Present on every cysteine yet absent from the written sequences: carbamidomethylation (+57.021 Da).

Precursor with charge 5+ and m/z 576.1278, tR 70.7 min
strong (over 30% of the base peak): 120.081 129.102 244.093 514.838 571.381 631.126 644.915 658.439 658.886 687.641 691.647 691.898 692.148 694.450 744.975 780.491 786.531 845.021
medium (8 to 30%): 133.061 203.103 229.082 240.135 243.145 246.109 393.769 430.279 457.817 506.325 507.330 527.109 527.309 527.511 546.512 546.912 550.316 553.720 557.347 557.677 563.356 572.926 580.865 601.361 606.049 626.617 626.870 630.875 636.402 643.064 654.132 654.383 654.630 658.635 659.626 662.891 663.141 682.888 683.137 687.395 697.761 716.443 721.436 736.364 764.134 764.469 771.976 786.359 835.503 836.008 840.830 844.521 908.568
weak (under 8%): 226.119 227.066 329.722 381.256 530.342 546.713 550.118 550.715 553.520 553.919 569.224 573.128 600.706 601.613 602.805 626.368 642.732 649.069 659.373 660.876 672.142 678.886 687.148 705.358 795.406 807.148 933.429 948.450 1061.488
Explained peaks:
Imm-F: 120.08
y1-H2O: 129.10
b2: 229.08
internal NK: 243.15
internal DQ: 244.09
y6++: 329.72
y10+++: 381.26
y7++: 393.77
y11+++: 430.28
y8++: 457.82
y9-NH3++: 506.33
y9++: 514.84
y24^5: 553.52
y24^5 iso1: 553.72
y24^5 iso2: 553.92
b5-H2O: 569.22
y10++: 571.38
y16+++: 606.05
y11-NH3++: 636.40
y11++: 644.92
y6: 658.44
y12++: 694.45
y18+++: 697.76
y19+++: 721.44
b13-H2O++: 736.36
y13++: 744.98
y20+++: 764.13
y20+++ iso1: 764.47
y14-NH3++: 771.98
y14++: 780.49
b7: 786.36
y7: 786.53
y21+++: 807.15
y15-NH3++: 836.01
y22+++: 840.83
y15++: 844.52
y15++ iso1: 845.02
y16++: 908.57
b8: 933.43
b9: 1061.49
Plausible peptides:
1. [+42.0106]-ADQTEKAFQKQATVFLNKKGGLKRK (high, 99%)
Mass error: -0.2 ppm | Bonds covered: 19 of 24 | From protein: Small ribosomal subunit protein uS17 (LOC113499276, A0A7E5W5J4) | Location: 2-26 | Observed mass: 2875.603 Da | Residues the ladder does not order: G20-K25

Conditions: Material from Trichoplusia ni was analysed. Sample conditions: strain: High Five cells; material: purified recombinant human UBR4/KCMF1/CALM1 complex with copurified insect proteins; extract: HisTrap affinity and size-exclusion purification. Enzyme: Asp-N. For these measurements the instrument was Orbitrap Exploris 480 and fragmentation was done by HCD.